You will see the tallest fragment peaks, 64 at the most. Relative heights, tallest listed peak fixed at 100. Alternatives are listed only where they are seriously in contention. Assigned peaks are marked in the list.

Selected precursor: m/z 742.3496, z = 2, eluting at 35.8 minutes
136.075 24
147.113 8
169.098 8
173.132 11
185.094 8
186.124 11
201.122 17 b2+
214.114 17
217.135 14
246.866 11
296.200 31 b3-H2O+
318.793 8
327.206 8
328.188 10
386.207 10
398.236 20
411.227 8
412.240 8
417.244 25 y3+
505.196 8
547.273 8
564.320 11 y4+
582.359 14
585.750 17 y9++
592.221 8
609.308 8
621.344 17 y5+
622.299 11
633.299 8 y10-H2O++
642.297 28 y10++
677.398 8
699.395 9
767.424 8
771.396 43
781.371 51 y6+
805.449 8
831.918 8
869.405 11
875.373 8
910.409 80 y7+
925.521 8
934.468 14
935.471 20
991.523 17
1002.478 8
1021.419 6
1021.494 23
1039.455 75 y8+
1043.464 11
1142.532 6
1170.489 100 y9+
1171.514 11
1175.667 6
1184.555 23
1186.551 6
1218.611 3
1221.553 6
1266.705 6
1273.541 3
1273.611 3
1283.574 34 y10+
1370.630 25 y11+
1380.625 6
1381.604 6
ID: ISLMEEC(cam)GFLER (secure, 99%)
Mods: carbamidomethylation on C7 | Formula: C63H102N16O21S2 | Calculated monoisotopic mass: 1482.6847 Da | Matched intensity: 49% | Cleavages seen: 9 of 11 | Residues the ladder does not order: L10-R12

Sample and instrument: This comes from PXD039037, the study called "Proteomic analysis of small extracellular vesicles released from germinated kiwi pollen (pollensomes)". The sample comes from Actinidia chinensis. Recorded for this sample: material: extracellular vesicles from pollen; treatment: germinated pollen; medium: germination medium (10% sucrose, boric acid, calcium nitrate). Digestion enzyme: trypsin. Run on TripleTOF 6600.